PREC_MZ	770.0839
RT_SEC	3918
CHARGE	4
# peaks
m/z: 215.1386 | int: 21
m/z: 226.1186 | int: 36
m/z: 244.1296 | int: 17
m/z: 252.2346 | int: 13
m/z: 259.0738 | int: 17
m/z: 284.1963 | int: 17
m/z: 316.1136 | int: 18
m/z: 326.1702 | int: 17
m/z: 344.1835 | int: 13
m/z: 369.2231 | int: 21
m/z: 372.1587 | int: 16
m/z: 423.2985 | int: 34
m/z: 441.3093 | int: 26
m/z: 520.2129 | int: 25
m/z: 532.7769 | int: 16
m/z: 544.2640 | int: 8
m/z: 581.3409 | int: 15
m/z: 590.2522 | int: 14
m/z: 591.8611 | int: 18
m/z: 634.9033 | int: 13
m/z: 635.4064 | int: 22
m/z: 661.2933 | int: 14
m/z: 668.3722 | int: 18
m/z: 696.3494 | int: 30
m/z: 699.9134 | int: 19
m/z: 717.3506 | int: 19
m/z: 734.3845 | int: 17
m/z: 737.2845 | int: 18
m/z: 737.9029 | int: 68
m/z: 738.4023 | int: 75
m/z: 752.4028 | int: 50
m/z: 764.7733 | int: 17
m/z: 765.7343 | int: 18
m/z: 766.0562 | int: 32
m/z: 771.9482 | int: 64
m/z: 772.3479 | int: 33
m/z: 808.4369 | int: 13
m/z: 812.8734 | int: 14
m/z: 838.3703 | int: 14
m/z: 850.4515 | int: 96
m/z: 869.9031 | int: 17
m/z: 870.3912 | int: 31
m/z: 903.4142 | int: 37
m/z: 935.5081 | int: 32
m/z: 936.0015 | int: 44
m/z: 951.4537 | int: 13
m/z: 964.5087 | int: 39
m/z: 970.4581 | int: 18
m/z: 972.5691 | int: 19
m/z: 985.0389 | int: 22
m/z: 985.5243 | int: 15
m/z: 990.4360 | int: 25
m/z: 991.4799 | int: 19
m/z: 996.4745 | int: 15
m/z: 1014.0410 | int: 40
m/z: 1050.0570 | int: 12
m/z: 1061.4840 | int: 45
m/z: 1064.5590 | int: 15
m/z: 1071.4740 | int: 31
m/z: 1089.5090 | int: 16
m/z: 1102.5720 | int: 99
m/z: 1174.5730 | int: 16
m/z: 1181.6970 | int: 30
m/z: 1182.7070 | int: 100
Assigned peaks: y4 544.26; y7 903.41; y8 990.44; y9 1061.48; y10 1174.57; y14 2+ 812.87; y15 2+ 869.90; b5 590.25; b6 737.28; b2-H2O 259.07; b3-CH4SO 326.17; b3-H2O 372.16
Possible sequences: {"EM[Oxidation]IEAM[Oxidation]AEDSSLNSTDFIASPFDHMTR": "90%"}
PTMs: oxidation on M2 and oxidation on M6
Formula: C128H197N33O49S3
Theoretical neutral mass: 3076.3100 Da
Matched intensity: 14%
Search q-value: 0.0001
Precursor neutral mass: 3076.306 Da
Residues whose order the peaks leave open: E1-A5, A7-L12, S14-F17, P21-D23, H24-R27

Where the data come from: The sample was prepared from Synechocystis sp. PCC 6803 substr. GT-S. Experimental condition: treatment: BS3 chemical cross-linking. Proteolytic enzyme: trypsin. Acquisition was done on Q Exactive HF.